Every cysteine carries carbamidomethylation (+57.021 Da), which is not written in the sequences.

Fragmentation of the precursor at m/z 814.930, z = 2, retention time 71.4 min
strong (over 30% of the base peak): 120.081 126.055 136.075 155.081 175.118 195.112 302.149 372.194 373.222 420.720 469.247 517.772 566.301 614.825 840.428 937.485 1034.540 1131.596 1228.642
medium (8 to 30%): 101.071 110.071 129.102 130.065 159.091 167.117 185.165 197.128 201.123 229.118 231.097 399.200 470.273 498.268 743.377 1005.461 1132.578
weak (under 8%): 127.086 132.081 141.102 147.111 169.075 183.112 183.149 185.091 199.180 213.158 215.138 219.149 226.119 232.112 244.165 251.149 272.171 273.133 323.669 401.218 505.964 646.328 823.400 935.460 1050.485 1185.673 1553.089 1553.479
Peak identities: y1+ = 175.118; y6+ = 646.328; y7+ = 743.377; y8+ = 840.428; y8++ = 420.720; y9+ = 937.485; y9++ = 469.247; y10+ = 1034.540; y10++ = 517.772; y11+ = 1131.596; y11++ = 566.301; y12+ = 1228.642; y12++ = 614.825; b2+ = 155.081; b3+ = 302.149; b4+ = 401.218; b5+ = 498.268; y8-NH3+ = 823.400; a2+ = 127.086; a4+ = 373.222; a5+ = 470.273; internal PP-CO = 167.117; internal PP = 195.112; internal VP = 197.128; immonium F = 120.081; immonium Y = 136.075
Ranking:
- PGFVPPPPPPPYGPGR 0.99
Mods: none; Molecular formula: C80H113N19O18; Calculated monoisotopic mass: 1627.8511 Da; Bonds covered: 10 of 15; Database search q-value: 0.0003; Source protein: Submaxillary gland androgen-regulated protein 3B (SMR3B, P02814); Taxon: Homo sapiens; Precursor neutral mass: 1627.845 Da

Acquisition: The study covers Mycobacterium tuberculosis and Homo sapiens. Proteomic survey of sputum and blood plasma from people with active tuberculosis, latent tuberculosis and healthy individuals, aiming to find biomarkers that distinguish infection outcomes. The sample: extract: FASP tryptic digest. Enzyme: trypsin. Spectra were acquired by HCD fragmentation; the instrument was Q Exactive.